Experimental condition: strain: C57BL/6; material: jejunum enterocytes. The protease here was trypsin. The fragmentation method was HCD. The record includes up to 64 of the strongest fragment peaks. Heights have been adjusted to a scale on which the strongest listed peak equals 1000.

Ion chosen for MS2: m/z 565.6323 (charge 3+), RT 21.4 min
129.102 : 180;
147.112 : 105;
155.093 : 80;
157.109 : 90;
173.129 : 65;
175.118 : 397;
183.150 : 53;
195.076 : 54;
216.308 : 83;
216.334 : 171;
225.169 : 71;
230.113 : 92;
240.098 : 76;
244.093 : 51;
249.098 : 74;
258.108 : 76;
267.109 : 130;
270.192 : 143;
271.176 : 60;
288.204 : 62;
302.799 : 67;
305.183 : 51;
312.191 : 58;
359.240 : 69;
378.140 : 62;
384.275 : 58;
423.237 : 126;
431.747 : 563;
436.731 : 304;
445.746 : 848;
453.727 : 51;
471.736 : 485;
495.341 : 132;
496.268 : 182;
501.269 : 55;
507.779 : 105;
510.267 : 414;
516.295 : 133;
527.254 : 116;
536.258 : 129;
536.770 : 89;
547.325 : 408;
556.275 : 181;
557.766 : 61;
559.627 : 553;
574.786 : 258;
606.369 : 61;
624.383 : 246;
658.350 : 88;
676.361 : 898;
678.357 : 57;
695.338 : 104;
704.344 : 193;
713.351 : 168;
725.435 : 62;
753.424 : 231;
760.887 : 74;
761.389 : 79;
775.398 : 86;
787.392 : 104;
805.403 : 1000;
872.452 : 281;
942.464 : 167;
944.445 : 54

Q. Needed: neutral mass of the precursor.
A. Evaluating 3 × (m/z − 1.00728) gives 1693.875 Da.

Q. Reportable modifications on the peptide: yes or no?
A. No, none to report.

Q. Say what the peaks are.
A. y1-H2O+ (157.109), y1+ (175.118), int(EH-H2O) (249.098), int(EH) (267.109), b2+ (270.192), y2-NH3+ (271.176), y2+ (288.204), y3+ (359.240), b7++ (445.746), y8++ (471.736), b4+ (495.341), b8++ (510.267), y9-H2O++ (527.254), y9++ (536.258), y5+ (547.325), precursor-H2O+++ (559.627), b9++ (574.786), b5-H2O+ (606.369), b5+ (624.383), y6-H2O+ (658.350), y6+ (676.361), b12-H2O++ (695.338), b12++ (704.344), y12++ (713.351), b6+ (753.424), b13++ (760.887), b13++ M+1 (761.389), y7-H2O+ (787.392), y7+ (805.403), y8+ (942.464)

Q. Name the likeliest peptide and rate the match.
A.
1. RLPKEEHEETSAIR | confident

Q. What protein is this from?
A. SEC24 homolog D, COPII coat complex component (Sec24d, Q6NXL1), residues 471 to 484.

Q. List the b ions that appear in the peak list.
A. b2, b4, b5, b6, b7, b8, b9, b12 and b13.

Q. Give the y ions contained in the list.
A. y1, y2, y3, y5, y6, y7, y8, y9 and y12.